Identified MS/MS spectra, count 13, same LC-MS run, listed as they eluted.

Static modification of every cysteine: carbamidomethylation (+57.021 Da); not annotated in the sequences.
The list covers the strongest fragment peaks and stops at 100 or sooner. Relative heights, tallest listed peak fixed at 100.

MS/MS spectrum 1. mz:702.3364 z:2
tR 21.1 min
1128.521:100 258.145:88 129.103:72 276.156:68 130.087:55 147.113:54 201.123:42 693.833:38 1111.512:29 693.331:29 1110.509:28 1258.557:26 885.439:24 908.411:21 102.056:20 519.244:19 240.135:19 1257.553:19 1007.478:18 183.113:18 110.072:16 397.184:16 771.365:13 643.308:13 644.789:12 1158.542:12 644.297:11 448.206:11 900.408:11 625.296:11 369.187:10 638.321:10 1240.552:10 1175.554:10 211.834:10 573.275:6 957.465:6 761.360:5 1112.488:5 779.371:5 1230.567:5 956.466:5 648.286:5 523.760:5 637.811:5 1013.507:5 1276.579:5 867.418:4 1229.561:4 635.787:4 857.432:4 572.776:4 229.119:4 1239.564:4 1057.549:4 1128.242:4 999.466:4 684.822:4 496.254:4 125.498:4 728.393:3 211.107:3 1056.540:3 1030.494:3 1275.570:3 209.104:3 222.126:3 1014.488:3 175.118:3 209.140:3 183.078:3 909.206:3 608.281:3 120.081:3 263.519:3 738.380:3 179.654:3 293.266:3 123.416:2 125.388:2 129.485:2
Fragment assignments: 102.056 -> a1, 129.103 -> y1-H2O, 130.087 -> y1-NH3, 147.113 -> y1, 201.123 -> a2, 211.107 -> b2-H2O, 229.119 -> b2, 258.145 -> y2-H2O, 276.156 -> y2, 448.206 -> y4, 519.244 -> y5, 523.760 -> y9^2+, 625.296 -> b5-H2O, 637.811 -> y11^2+, 643.308 -> b5, 648.286 -> y6, 693.331 -> precursor-H2O^2+, 693.833 -> precursor-NH3^2+, 738.380 -> b6-H2O, 761.360 -> y7, 857.432 -> a7, 867.418 -> b7-H2O, 885.439 -> b7, 956.466 -> b8, 957.465 -> b8 isotope, 1013.507 -> b9, 1110.509 -> b10-H2O, 1111.512 -> b10-NH3, 1128.521 -> b10, 1158.542 -> y10-NH3, 1175.554 -> y10, 1229.561 -> a11, 1230.567 -> a11 isotope, 1239.564 -> b11-H2O, 1240.552 -> b11-NH3, 1257.553 -> b11, 1258.557 -> b11 isotope
Interpretation: EVEERIEAGDEK
Confidence: 0.98
Other possibilities: nothing close
Precursor mass error: +0.5 ppm; Bonds covered: 10 of 11; Species: Clostridioides difficile; Neutral mass: 1402.658 Da

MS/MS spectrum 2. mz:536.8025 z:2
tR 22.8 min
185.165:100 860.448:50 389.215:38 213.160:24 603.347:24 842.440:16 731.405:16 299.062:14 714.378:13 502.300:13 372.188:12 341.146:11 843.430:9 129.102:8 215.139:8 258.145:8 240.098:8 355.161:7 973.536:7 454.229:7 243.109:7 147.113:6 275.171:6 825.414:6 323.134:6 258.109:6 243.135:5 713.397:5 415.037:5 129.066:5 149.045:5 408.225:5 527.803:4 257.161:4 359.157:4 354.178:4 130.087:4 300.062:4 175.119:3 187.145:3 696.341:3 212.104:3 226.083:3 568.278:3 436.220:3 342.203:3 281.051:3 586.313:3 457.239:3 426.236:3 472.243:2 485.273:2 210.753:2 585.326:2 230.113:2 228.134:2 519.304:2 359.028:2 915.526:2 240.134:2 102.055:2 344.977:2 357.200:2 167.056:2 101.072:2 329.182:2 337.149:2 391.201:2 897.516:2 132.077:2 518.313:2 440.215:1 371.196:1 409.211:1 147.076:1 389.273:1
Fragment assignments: 101.072 -> Imm-Q, 102.055 -> Imm-E, 129.102 -> y1-H2O, 130.087 -> y1-NH3, 147.113 -> y1, 185.165 -> a2, 187.145 -> internal TI-CO, 212.104 -> internal QT-H2O, 213.160 -> b2, 215.139 -> internal TI, 228.134 -> internal IN, 230.113 -> internal QT, 240.098 -> internal EQ-H2O, 243.109 -> internal NQ, 243.135 -> internal IE, 257.161 -> y2-H2O, 258.109 -> internal EQ, 258.145 -> y2-NH3, 275.171 -> y2, 329.182 -> internal TIN, 341.146 -> internal EQT-H2O, 342.203 -> b3, 357.200 -> y6-H2O^2+, 359.157 -> internal EQT, 371.196 -> internal IEQ, 372.188 -> y3-NH3, 389.215 -> y3, 457.239 -> internal QTIN, 472.243 -> internal IEQT, 485.273 -> y4-NH3, 502.300 -> y4, 527.803 -> precursor-H2O^2+, 603.347 -> y5, 713.397 -> y6-H2O, 714.378 -> y6-NH3, 731.405 -> y6, 842.440 -> y7-H2O, 860.448 -> y7, 973.536 -> y8
Interpretation: VIEQTINQK
Confidence: 0.99
Other possibilities: nothing close
Precursor mass error: -1.8 ppm; Bonds covered: 8 of 8; Species: Clostridioides difficile; Neutral mass: 1071.590 Da

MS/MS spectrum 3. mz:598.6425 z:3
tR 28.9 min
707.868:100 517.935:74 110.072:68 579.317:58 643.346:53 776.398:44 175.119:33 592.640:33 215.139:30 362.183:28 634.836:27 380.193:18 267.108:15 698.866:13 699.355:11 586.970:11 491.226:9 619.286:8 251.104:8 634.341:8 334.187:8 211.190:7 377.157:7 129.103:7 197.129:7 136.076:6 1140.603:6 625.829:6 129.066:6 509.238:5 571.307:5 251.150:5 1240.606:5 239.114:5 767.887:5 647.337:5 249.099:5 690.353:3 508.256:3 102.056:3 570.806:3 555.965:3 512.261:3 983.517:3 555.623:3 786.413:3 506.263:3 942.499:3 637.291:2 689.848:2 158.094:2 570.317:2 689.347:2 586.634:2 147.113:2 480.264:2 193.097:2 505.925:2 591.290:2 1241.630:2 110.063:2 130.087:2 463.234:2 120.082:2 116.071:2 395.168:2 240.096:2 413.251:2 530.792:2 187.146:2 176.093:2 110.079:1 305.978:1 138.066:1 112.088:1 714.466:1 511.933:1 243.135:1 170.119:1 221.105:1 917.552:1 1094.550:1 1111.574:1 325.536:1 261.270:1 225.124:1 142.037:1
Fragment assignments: 102.056 -> a1, 110.072 -> Imm-H, 112.088 -> Imm-R-NH3, 158.094 -> y1-NH3, 175.119 -> y1, 215.139 -> a2, 225.124 -> b2-H2O, 239.114 -> internal HE-CO, 243.135 -> b2, 249.099 -> internal HE-H2O, 251.150 -> internal IH, 267.108 -> internal HE, 362.183 -> b3-H2O, 377.157 -> internal HEQ-H2O, 380.193 -> b3, 395.168 -> internal HEQ, 480.264 -> y8^2+, 491.226 -> b4-H2O, 509.238 -> b4, 517.935 -> y13^3+, 530.792 -> y9^2+, 570.317 -> y10-H2O^2+, 570.806 -> y10-NH3^2+, 579.317 -> y10^2+, 592.640 -> precursor-H2O^3+, 619.286 -> b5-H2O, 634.341 -> y11-H2O^2+, 634.836 -> y11-NH3^2+, 637.291 -> b5, 643.346 -> y11^2+, 647.337 -> y5, 689.347 -> b12^2+, 689.848 -> b12^2+ isotope, 690.353 -> b12^2+ 2nd isotope, 698.866 -> y12-H2O^2+, 699.355 -> y12-NH3^2+, 707.868 -> y12^2+, 767.887 -> y13-NH3^2+, 776.398 -> y13^2+, 786.413 -> y6-NH3, 942.499 -> y8-NH3, 1140.603 -> y10-NH3
Interpretation: EIHEQPTGVRETLER
Confidence: 0.99
Other possibilities: nothing close
Precursor mass error: -0.6 ppm; Bonds covered: 9 of 14; Species: Clostridioides difficile; Neutral mass: 1792.906 Da

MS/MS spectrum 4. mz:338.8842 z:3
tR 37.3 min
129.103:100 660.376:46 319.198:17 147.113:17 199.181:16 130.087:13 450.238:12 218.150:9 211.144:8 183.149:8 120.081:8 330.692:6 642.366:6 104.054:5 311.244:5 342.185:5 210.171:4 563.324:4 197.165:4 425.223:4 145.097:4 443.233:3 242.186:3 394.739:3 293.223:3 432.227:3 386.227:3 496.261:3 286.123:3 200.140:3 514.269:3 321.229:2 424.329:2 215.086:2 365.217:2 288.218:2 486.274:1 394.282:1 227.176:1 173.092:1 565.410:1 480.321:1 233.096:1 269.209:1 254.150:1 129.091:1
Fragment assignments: 104.054 -> Imm-M, 129.103 -> y1-H2O, 130.087 -> y1-NH3, 145.097 -> internal TA-CO, 147.113 -> y1, 173.092 -> internal TA, 183.149 -> internal PL-CO, 199.181 -> a2, 200.140 -> y2-H2O, 211.144 -> internal PL, 215.086 -> internal MT-H2O, 218.150 -> y2, 227.176 -> b2, 233.096 -> internal MT, 242.186 -> internal IK, 319.198 -> y3, 330.692 -> y6^2+, 342.185 -> internal PLM, 386.227 -> y7-NH3^2+, 394.739 -> y7^2+, 432.227 -> y4-H2O, 443.233 -> internal PLMT, 450.238 -> y4, 514.269 -> internal PLMTA, 563.324 -> y5, 565.410 -> b5, 642.366 -> y6-H2O, 660.376 -> y6
Interpretation: LIKPLMTAK
Confidence: 0.99
Other possibilities: nothing close
Precursor mass error: +0.0 ppm; Bonds covered: 7 of 8; Species: Clostridioides difficile; Neutral mass: 1013.631 Da

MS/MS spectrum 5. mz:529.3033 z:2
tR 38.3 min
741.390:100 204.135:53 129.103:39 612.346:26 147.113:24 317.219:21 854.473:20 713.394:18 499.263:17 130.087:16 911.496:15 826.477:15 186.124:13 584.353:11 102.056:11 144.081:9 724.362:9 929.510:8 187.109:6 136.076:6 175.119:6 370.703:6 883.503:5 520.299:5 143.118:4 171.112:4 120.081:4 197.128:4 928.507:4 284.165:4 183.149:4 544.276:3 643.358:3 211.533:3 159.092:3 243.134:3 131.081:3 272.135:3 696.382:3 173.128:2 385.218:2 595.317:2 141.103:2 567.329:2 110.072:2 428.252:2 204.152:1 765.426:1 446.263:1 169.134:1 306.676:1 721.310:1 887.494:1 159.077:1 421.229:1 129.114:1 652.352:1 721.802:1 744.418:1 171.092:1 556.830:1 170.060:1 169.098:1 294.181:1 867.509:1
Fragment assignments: 102.056 -> Imm-E, 129.103 -> y1-H2O, 129.114 -> a1, 130.087 -> y1-NH3, 143.118 -> internal IG-CO, 147.113 -> y1, 171.112 -> internal IG, 186.124 -> y2-H2O, 187.109 -> y2-NH3, 204.135 -> y2, 243.134 -> internal LE, 272.135 -> b2, 306.676 -> b5^2+, 317.219 -> y3, 385.218 -> b3, 428.252 -> y4-H2O, 446.263 -> y4, 499.263 -> b4, 520.299 -> precursor-H2O^2+, 584.353 -> a5, 595.317 -> b5-NH3, 612.346 -> b5, 713.394 -> a6, 724.362 -> b6-NH3, 741.390 -> b6, 826.477 -> a7, 854.473 -> b7, 883.503 -> a8, 911.496 -> b8
Interpretation: RDLNLEIGK
Confidence: 0.99
Other possibilities: nothing close
Precursor mass error: -0.7 ppm; Bonds covered: 7 of 8; Species: Clostridioides difficile; Neutral mass: 1056.592 Da

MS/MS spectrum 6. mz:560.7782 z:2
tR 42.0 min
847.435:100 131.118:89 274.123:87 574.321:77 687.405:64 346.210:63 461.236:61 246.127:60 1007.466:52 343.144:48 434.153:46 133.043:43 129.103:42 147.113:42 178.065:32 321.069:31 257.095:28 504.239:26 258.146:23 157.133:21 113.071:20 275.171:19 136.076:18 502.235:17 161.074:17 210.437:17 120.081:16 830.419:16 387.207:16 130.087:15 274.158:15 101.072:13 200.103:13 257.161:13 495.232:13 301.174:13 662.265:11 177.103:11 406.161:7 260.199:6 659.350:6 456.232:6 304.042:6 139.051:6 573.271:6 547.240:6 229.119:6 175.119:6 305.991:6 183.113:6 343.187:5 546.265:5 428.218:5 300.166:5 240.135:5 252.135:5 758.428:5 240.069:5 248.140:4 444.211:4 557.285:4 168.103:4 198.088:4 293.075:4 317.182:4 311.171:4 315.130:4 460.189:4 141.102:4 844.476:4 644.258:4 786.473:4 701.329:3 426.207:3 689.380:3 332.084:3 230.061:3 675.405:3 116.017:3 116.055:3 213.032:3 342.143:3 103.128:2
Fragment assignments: 101.072 -> Imm-Q, 129.103 -> y1-H2O, 130.087 -> y1-NH3, 133.043 -> Imm-C(cam), 147.113 -> y1, 200.103 -> internal AQ, 229.119 -> internal LD, 246.127 -> a2, 257.161 -> y2-H2O, 258.146 -> y2-NH3, 274.123 -> b2, 275.171 -> y2, 293.075 -> internal CC-CO, 315.130 -> internal DAQ, 321.069 -> internal CC, 346.210 -> y3, 387.207 -> internal CIL, 406.161 -> a3, 428.218 -> internal LDAQ, 434.153 -> b3, 444.211 -> y4-NH3, 461.236 -> y4, 495.232 -> y8-H2O^2+, 502.235 -> internal CILD, 504.239 -> y8^2+, 547.240 -> b4, 574.321 -> y5, 687.405 -> y6, 847.435 -> y7, 1007.466 -> y8
Interpretation: ICCILDAQK
Confidence: 0.99
Other possibilities: nothing close
Precursor mass error: +0.2 ppm; Bonds covered: 8 of 8; Species: Clostridioides difficile; Neutral mass: 1119.542 Da

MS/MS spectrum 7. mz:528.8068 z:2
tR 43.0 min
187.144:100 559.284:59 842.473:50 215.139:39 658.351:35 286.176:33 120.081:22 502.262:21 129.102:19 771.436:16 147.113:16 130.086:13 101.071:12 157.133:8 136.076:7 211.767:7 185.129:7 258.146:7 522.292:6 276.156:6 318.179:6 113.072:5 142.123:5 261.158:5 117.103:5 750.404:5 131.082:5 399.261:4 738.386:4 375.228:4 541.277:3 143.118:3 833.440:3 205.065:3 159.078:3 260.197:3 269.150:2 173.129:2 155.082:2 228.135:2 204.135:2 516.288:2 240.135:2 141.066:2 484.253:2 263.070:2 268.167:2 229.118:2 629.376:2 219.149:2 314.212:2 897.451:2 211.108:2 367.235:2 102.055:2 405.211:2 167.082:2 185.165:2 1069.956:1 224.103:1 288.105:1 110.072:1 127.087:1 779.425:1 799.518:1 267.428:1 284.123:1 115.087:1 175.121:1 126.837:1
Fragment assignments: 127.087 -> internal GP-CO, 129.102 -> y1-H2O, 130.086 -> y1-NH3, 147.113 -> y1, 155.082 -> internal GP, 157.133 -> internal IA-CO, 185.129 -> internal IA, 187.144 -> a2, 204.135 -> y2, 215.139 -> b2, 261.158 -> y3, 268.167 -> b3-H2O, 286.176 -> b3, 318.179 -> y4, 367.235 -> internal LVGP, 399.261 -> b4, 405.211 -> y5, 484.253 -> y6-H2O, 502.262 -> y6, 541.277 -> y7-H2O, 559.284 -> y7, 658.351 -> y8, 771.436 -> y9, 842.473 -> y10
Interpretation: TIALVGPSGGGK
Confidence: 0.99
Other possibilities: nothing close
Precursor mass error: +1.5 ppm; Bonds covered: 10 of 11; Species: Clostridioides difficile; Neutral mass: 1055.599 Da

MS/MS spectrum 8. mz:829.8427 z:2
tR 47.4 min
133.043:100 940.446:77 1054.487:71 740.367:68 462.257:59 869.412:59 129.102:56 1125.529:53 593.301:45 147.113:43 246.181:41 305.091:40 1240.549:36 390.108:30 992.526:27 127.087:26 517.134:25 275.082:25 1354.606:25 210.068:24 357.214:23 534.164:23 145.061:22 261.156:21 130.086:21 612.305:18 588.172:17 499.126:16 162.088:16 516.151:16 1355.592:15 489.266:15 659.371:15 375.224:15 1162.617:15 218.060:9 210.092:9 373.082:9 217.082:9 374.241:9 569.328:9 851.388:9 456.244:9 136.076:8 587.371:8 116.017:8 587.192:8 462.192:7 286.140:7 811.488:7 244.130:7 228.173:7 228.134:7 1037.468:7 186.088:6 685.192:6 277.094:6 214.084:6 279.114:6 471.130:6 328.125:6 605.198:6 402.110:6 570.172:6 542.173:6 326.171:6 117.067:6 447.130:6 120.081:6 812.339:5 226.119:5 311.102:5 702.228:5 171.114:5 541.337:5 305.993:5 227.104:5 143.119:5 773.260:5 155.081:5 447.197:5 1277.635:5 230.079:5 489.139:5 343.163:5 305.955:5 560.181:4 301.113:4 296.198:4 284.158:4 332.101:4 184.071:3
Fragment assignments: 117.067 -> a2, 120.081 -> Imm-F, 129.102 -> y1-H2O, 130.086 -> y1-NH3, 133.043 -> Imm-C(cam), 145.061 -> b2, 147.113 -> y1, 186.088 -> internal AN, 217.082 -> internal SE, 218.060 -> internal GC, 228.173 -> y2-H2O, 230.079 -> internal ND, 246.181 -> y2, 275.082 -> internal CN, 277.094 -> a3, 279.114 -> internal FM, 301.113 -> internal NDA, 305.091 -> b3, 332.101 -> internal GCN, 357.214 -> y3-H2O, 375.224 -> y3, 390.108 -> internal CND, 402.110 -> b4-NH3, 447.130 -> internal GCND, 462.257 -> y4, 516.151 -> b5-H2O, 517.134 -> b5-NH3, 534.164 -> b5, 587.192 -> b6-H2O, 588.172 -> b6-NH3, 593.301 -> y5, 605.198 -> b6, 740.367 -> y6, 773.260 -> b8-NH3, 851.388 -> y7-H2O, 869.412 -> y7, 940.446 -> y8, 1037.468 -> y9-NH3, 1054.487 -> y9, 1125.529 -> y10, 1240.549 -> y11, 1354.606 -> y12
Interpretation: SGCNDANAEFMSEVK
Confidence: 0.99
Other possibilities: nothing close
Precursor mass error: -0.2 ppm; Bonds covered: 13 of 14; Species: Clostridioides difficile; Neutral mass: 1657.671 Da

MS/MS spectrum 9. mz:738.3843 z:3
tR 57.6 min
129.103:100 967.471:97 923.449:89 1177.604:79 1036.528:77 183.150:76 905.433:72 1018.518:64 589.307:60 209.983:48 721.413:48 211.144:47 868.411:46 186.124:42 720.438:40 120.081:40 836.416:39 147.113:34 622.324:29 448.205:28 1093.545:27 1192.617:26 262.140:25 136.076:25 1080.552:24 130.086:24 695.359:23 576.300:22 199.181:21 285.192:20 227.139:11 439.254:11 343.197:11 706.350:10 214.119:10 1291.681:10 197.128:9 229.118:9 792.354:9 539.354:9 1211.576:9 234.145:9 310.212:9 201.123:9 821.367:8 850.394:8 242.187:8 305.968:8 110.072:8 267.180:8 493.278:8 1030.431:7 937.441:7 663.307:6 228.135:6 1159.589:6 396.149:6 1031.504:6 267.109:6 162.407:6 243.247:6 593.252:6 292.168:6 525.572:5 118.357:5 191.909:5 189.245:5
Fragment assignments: 110.072 -> Imm-H, 129.103 -> y1-H2O, 130.086 -> y1-NH3, 136.076 -> Imm-Y, 147.113 -> y1, 183.150 -> internal IP-CO, 186.124 -> internal KG, 199.181 -> a2, 201.123 -> internal SI, 211.144 -> internal IP, 229.118 -> internal EV, 262.140 -> y2, 267.109 -> internal EH, 292.168 -> internal YK, 310.212 -> internal PIV, 396.149 -> internal EHE, 439.254 -> internal PIVE, 448.205 -> y4, 493.278 -> b4, 576.300 -> y5, 589.307 -> y10^2+, 622.324 -> b5, 836.416 -> b7, 850.394 -> y7-H2O, 868.411 -> y7, 905.433 -> b8-H2O, 923.449 -> b8, 967.471 -> y8, 1018.518 -> b9-H2O, 1036.528 -> b9, 1080.552 -> y9, 1159.589 -> y10-H2O, 1177.604 -> y10
Interpretation: IIEHEVDSIPIVEYKGEDK
Confidence: 0.99
Other possibilities: nothing close
Precursor mass error: +2.1 ppm; Bonds covered: 12 of 18; Species: Clostridioides difficile; Neutral mass: 2212.131 Da

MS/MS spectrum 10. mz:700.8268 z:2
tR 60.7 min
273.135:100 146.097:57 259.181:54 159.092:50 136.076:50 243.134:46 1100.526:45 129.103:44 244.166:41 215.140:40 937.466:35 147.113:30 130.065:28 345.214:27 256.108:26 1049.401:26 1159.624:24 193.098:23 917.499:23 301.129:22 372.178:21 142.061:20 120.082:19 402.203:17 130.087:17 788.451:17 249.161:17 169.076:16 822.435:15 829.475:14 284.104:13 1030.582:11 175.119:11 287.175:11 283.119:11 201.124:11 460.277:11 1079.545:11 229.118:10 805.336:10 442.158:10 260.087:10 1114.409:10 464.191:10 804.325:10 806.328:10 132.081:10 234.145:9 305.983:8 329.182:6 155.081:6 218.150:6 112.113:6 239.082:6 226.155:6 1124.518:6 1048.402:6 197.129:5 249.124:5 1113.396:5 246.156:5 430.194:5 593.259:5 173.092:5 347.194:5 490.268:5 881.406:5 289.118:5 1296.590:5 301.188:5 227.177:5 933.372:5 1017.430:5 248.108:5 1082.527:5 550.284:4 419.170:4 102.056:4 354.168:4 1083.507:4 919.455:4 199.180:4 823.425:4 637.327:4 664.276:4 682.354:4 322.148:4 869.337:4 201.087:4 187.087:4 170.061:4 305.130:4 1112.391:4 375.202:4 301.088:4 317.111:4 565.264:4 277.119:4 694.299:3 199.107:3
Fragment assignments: 129.103 -> y1-H2O, 130.087 -> y1-NH3, 136.076 -> Imm-Y, 147.113 -> y1, 159.092 -> Imm-W, 226.155 -> y2-H2O, 244.166 -> y2, 273.135 -> a2, 283.119 -> b2-H2O, 284.104 -> b2-NH3, 301.129 -> b2, 317.111 -> internal DSN, 345.214 -> y3, 430.194 -> internal DSNL, 464.191 -> b3, 490.268 -> y4-H2O, 822.435 -> y7, 919.455 -> y8-H2O, 937.466 -> y8, 1083.507 -> y9-NH3, 1100.526 -> y9
Interpretation: NWYDSNLYTPK
Confidence: 0.99
Other possibilities: nothing close
Precursor mass error: -1.3 ppm; Bonds covered: 6 of 10; Species: Clostridioides difficile; Neutral mass: 1399.639 Da
Looks chimeric with: IEELESQLIEAK, charge 2, m/z 701.38; its peaks: 218.150 -> y2, 243.134 -> b2, 347.194 -> y3, 372.178 -> b3, 460.277 -> y4, 788.451 -> y7, 917.499 -> y8, 1030.582 -> y9, 1159.624 -> y10

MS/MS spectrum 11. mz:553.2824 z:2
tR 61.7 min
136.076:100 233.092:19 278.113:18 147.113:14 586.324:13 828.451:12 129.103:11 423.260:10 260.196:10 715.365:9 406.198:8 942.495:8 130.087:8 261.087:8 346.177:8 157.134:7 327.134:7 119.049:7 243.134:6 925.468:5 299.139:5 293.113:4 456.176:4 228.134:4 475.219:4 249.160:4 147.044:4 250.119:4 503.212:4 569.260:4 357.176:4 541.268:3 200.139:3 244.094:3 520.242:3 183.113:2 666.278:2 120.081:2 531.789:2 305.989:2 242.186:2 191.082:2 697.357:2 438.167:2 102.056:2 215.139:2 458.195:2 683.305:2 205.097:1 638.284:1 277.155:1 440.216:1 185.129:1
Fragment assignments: 102.056 -> Imm-E, 129.103 -> y1-H2O, 130.087 -> y1-NH3, 136.076 -> Imm-Y, 147.113 -> y1, 200.139 -> internal NL-CO, 215.139 -> internal LE-CO, 228.134 -> internal NL, 242.186 -> y2-H2O, 243.134 -> internal LE, 249.160 -> internal YI-CO, 250.119 -> a2, 260.196 -> y2, 261.087 -> b2-NH3, 277.155 -> internal YI, 278.113 -> b2, 293.113 -> internal EY, 299.139 -> internal YY-CO, 327.134 -> internal YY, 357.176 -> internal NLE, 406.198 -> internal LEY, 423.260 -> y3, 438.167 -> internal EYY-H2O, 440.216 -> internal YYI, 456.176 -> internal EYY, 503.212 -> b4-NH3, 520.242 -> b4, 569.260 -> internal LEYY, 586.324 -> y4, 666.278 -> b5-NH3, 683.305 -> b5, 697.357 -> y5-H2O, 715.365 -> y5, 828.451 -> y6, 925.468 -> y7-NH3, 942.495 -> y7
Interpretation: YNLEYYIK
Confidence: 0.99
Other possibilities: nothing close
Precursor mass error: +1.0 ppm; Bonds covered: 7 of 7; Species: Clostridioides difficile; Neutral mass: 1104.550 Da

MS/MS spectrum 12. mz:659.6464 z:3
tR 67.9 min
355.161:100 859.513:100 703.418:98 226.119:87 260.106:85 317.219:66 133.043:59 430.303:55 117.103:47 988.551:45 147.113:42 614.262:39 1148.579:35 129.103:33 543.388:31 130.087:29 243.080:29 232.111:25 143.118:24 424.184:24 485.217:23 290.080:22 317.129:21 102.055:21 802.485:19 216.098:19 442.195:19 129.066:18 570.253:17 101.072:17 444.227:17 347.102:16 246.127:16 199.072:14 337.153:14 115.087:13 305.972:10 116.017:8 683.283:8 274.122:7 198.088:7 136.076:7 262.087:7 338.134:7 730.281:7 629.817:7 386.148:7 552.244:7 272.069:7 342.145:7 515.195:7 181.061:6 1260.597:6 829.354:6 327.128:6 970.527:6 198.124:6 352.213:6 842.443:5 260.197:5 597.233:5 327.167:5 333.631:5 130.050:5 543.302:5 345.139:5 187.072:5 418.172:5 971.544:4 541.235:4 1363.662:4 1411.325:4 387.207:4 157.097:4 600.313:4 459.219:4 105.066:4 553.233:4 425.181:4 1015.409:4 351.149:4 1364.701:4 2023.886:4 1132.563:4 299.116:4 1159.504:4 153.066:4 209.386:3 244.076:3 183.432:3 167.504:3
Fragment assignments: 101.072 -> Imm-Q, 102.055 -> Imm-E, 129.103 -> y1-H2O, 130.087 -> y1-NH3, 133.043 -> Imm-C(cam), 147.113 -> y1, 157.097 -> internal GV, 187.072 -> internal EG, 198.088 -> internal SQ-H2O, 198.124 -> internal PQ-CO, 216.098 -> internal SQ, 226.119 -> internal PQ, 232.111 -> a2, 246.127 -> internal CI-CO, 260.106 -> b2, 260.197 -> y2, 262.087 -> internal CE-CO, 272.069 -> internal CE-H2O, 274.122 -> internal CI, 290.080 -> internal CE, 317.129 -> internal GVC, 317.219 -> y3, 327.128 -> internal QES-H2O, 337.153 -> internal PQE-H2O, 345.139 -> internal QES, 347.102 -> internal CEG, 352.213 -> y6^2+, 355.161 -> internal PQE, 386.148 -> internal CPQ, 387.207 -> internal CIL, 430.303 -> y4, 442.195 -> internal PQES, 444.227 -> internal CILG, 485.217 -> b4, 515.195 -> internal CPQE, 543.388 -> y5, 570.253 -> internal PQESQ, 597.233 -> b5-NH3, 614.262 -> b5, 629.817 -> y11-H2O^2+, 683.283 -> b6-H2O, 703.418 -> y6, 730.281 -> internal PQESQC, 802.485 -> y7, 829.354 -> b7, 859.513 -> y8, 988.551 -> y9, 1148.579 -> y10, 1363.662 -> y12
Interpretation: VCPQESQCEGVCILGIK
Confidence: 0.99
Other possibilities: nothing close
Precursor mass error: +0.4 ppm; Bonds covered: 13 of 16; Species: Clostridioides difficile; Neutral mass: 1975.917 Da

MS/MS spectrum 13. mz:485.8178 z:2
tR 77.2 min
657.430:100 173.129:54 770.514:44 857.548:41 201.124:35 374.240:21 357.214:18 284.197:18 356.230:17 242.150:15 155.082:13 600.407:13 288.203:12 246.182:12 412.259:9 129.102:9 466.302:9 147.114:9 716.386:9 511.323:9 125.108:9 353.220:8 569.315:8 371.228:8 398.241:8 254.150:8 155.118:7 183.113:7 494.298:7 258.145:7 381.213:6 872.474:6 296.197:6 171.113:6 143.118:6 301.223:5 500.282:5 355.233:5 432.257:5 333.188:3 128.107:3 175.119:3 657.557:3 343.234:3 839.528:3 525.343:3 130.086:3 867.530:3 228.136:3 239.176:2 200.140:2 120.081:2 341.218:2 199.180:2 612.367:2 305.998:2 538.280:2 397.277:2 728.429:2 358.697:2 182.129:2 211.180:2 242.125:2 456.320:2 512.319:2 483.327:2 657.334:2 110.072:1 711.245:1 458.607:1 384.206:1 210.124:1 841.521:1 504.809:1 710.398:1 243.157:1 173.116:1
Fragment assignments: 129.102 -> y1-H2O, 130.086 -> y1-NH3, 143.118 -> internal IG-CO, 147.114 -> y1, 171.113 -> internal IG, 173.129 -> a2, 183.113 -> b2-H2O, 200.140 -> internal QV-CO, 201.124 -> b2, 228.136 -> internal QV, 242.150 -> internal IQ, 246.182 -> y2, 258.145 -> internal SIG, 284.197 -> internal IGL, 296.197 -> b3-H2O, 341.218 -> internal IQV, 343.234 -> a4, 353.220 -> b4-H2O, 355.233 -> internal LIQ, 356.230 -> y3-H2O, 357.214 -> y3-NH3, 371.228 -> b4, 374.240 -> y3, 412.259 -> internal GLIQ, 466.302 -> b5-H2O, 600.407 -> y5, 657.430 -> y6, 770.514 -> y7, 839.528 -> y8-H2O, 857.548 -> y8
Interpretation: LSIGLIQVK
Confidence: 0.99
Other possibilities: nothing close
Precursor mass error: -1.3 ppm; Bonds covered: 7 of 8; Species: Clostridioides difficile; Neutral mass: 969.621 Da

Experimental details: The origin of the sample is Clostridioides difficile 630. Sample details: strain: 630; material: spores; extract: total spore proteins, urea 8 M. The protein sample was treated with trypsin for digestion. Instrument = Q Exactive HF; fragmentation = HCD.